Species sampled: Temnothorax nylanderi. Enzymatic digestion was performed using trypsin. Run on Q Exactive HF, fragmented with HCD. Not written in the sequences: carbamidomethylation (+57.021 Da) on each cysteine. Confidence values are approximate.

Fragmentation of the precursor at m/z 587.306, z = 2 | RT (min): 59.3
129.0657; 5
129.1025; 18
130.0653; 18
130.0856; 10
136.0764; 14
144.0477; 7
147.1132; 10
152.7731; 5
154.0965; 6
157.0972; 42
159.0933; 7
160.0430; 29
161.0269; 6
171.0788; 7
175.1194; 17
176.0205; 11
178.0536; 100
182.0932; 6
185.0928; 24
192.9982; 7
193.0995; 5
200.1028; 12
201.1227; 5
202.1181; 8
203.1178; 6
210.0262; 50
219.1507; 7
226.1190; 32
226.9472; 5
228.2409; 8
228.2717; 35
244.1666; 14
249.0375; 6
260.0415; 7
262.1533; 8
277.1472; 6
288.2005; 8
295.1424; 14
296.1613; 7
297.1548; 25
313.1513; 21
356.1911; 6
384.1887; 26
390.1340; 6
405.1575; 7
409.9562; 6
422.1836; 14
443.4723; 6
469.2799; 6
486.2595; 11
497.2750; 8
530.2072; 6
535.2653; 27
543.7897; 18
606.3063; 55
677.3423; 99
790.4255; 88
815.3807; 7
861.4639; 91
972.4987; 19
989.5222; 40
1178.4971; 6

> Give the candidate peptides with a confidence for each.
SPQALAALCSR (confidence 99%)

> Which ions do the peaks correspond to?
- 157.0972: a2
- 175.1194: y1
- 185.0928: b2
- 200.1028: QA internal
- 226.1190: PQ internal
- 262.1533: y2
- 295.1424: b3-18
- 297.1548: PQA internal
- 313.1513: b3
- 356.1911: a4
- 384.1887: b4
- 405.1575: y3-17
- 422.1836: y3
- 469.2799: a5
- 486.2595: y9-18^2
- 497.2750: b5
- 535.2653: y4
- 543.7897: y10^2
- 606.3063: y5
- 677.3423: y6
- 790.4255: y7
- 861.4639: y8
- 972.4987: y9-17
- 989.5222: y9